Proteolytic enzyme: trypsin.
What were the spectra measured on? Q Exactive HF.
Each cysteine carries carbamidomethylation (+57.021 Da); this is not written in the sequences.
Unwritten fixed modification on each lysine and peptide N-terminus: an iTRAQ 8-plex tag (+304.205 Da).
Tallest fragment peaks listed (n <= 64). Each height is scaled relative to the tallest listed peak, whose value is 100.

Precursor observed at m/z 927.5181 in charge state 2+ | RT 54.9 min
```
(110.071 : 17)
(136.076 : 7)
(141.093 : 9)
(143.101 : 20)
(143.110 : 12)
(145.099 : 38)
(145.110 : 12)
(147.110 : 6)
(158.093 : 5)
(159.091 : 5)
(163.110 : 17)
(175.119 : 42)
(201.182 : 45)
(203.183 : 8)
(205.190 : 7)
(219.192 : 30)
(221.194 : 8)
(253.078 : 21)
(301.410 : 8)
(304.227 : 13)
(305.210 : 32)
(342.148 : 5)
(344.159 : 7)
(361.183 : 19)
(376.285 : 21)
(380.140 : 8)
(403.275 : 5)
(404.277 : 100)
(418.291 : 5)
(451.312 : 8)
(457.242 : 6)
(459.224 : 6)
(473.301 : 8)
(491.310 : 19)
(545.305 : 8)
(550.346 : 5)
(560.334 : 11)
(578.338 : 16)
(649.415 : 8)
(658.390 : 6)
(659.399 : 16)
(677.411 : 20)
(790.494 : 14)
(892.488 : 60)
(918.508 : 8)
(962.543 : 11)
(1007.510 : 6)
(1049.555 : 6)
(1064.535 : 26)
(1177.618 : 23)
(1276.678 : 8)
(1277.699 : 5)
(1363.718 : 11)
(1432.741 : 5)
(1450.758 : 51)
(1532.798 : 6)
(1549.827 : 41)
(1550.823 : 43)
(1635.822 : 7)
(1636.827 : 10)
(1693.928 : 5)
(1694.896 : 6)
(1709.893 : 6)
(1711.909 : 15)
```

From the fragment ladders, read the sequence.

The precursor at m/z 927.5181, charge 2+, has a neutral mass of 1853.022 Da.

The y series goes from the C-terminus, and its starting value is water plus a proton (19.018):
y1 175.119: +156.101 = R
y ion 361.183: +186.064 = perhaps W, or A + D, or E + G (order unknown)
y ion 545.305: +184.122 = perhaps A + L/I (order unknown)
y ion 658.390: +113.085 = L/I
y ion 892.488: +234.098 = perhaps A + Y, or F + S, or H + P (order unknown)
y ion 1007.510: +115.022 = D
y ion 1064.535: +57.025 = G
y ion 1177.618: +113.083 = L/I
y ion 1276.678: +99.060 = V
y ion 1363.718: +87.040 = S
y ion 1450.758: +87.040 = S
MH+ minus the last y ion: 403.27 = V with the terminal +304.21

Beginning at a proton (1.007), read the b ions from the N-terminus:
b1 404.277: +403.270 = V with the terminal +304.21
b2 491.310: +87.033 = S
b3 578.338: +87.028 = S
b4 677.411: +99.073 = V
b5 790.494: +113.083 = L/I
b7 962.543: +172.049 = perhaps D + G (order unknown)

Putting the steps together: VSSVLGD[234.098]L[184.122][186.064]R. This is not a full sequence. Read L as L or I.

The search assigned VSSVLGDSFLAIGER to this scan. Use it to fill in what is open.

234.098: SF, 234.100 by calculation
184.122: AI, 184.121 by calculation
186.064: GE, 186.064 by calculation
The peptide's calculated mass is 1853.020 Da.

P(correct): 99%
Assigned peaks: 175.119 [y1], 361.183 [y3], 545.305 [y5], 658.390 [y6], 892.488 [y8], 1007.510 [y9], 1064.535 [y10], 1177.618 [y11], 1276.678 [y12], 1363.718 [y13], 1450.758 [y14], 404.277 [b1], 491.310 [b2], 578.338 [b3], 677.411 [b4], 790.494 [b5], 962.543 [b7], 158.093 [y1-NH3], 344.159 [y3-NH3], 457.242 [y4-NH3], 1432.741 [y14-H2O], 473.301 [b2-H2O], 560.334 [b3-H2O], 659.399 [b4-H2O], 376.285 [a1], 550.346 [a3], 649.415 [a4], 918.508 [parent-H2O^2], 305.210 [tag ion]